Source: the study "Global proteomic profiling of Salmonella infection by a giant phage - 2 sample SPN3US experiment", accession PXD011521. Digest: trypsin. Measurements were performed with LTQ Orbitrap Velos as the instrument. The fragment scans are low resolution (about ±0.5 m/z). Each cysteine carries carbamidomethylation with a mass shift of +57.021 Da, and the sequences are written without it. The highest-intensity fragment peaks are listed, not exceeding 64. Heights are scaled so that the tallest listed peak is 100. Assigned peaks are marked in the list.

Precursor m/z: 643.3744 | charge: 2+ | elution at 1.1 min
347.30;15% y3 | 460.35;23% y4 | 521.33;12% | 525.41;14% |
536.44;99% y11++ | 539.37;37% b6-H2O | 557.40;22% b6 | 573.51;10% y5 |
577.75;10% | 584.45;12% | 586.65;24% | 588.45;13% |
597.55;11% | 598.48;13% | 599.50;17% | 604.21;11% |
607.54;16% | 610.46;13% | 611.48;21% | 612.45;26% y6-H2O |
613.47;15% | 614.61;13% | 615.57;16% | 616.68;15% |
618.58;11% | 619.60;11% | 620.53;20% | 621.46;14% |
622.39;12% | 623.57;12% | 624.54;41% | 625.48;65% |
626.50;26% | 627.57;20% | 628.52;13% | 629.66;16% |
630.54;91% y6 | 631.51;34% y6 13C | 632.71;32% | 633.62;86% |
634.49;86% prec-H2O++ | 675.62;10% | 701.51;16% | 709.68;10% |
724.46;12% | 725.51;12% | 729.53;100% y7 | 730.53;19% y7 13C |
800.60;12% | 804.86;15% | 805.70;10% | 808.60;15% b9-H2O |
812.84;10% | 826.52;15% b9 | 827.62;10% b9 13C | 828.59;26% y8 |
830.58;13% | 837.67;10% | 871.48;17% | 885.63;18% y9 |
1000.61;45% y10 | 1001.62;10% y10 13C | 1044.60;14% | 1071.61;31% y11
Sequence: LTAN[+0.9840]GVVGLLATR [0.99]
PTMs: deamidation on N4
Precursor error: -4.6 ppm
Intensity explained: 48%